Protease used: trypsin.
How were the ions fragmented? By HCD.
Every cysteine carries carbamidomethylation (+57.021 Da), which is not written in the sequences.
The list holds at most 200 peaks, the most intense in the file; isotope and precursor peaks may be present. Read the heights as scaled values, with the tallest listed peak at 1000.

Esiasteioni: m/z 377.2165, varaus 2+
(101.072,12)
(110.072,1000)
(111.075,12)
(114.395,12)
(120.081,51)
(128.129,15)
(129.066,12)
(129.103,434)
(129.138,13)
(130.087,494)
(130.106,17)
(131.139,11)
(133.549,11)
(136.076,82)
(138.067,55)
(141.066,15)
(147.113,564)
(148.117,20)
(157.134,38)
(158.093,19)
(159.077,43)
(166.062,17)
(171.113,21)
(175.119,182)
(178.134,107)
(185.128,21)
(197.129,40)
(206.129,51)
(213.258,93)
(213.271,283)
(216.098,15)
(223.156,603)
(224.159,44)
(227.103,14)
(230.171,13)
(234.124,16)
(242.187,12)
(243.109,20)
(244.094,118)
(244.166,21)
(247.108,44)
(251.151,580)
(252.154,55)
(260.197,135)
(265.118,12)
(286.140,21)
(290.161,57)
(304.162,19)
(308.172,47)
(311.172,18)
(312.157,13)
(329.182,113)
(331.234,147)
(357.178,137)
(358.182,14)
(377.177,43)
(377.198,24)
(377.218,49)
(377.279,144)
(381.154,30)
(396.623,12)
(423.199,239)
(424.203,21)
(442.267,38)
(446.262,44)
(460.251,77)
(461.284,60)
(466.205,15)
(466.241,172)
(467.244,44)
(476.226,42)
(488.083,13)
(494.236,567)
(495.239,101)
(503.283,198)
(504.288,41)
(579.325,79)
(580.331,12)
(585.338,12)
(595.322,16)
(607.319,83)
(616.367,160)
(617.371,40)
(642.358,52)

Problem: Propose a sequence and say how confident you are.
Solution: {"HLGN[Deamidated]AIK": "confident"}

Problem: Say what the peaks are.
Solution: y(1) = 147.113, y(2) = 260.197, y(3) = 331.234, y(4) = 446.262, y(5) = 503.283, y(6) = 616.367, b(2) = 251.151, b(3) = 308.172, b(4) = 423.199, b(5) = 494.236, b(6) = 607.319, b(6)++ = 304.162, y(1)-H2O = 129.103, y(1)-NH3 = 130.087, y(2)-H2O = 242.187, b(3)-H2O = 290.161, b(5)-H2O = 476.226, a(2) = 223.156, a(5) = 466.241, a(6) = 579.325, parent++ = 377.218, int. AI-CO = 157.134, int. LG = 171.113, int. AI = 185.128, int. GN[Deamidated]A = 244.094, int. LGN[Deamidated] = 286.140, int. LGN[Deamidated]A = 357.178, imm. H = 110.072, imm. H iso1 = 111.075, y(1)-H2O iso1 = 130.106, y(1) iso1 = 148.117, a(2) iso1 = 224.159, b(2) iso1 = 252.154, int. LGN[Deamidated]A iso1 = 358.182, b(4) iso1 = 424.203, a(5) iso1 = 467.244, b(5) iso1 = 495.239, y(5) iso1 = 504.288, a(6) iso1 = 580.331, y(6) iso1 = 617.371

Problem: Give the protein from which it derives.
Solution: Nuclear pore complex protein Nup88 (NUP88, Q99567, Homo sapiens), residues 674 to 680.

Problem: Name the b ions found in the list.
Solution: b2, b3, b4, b5 and b6.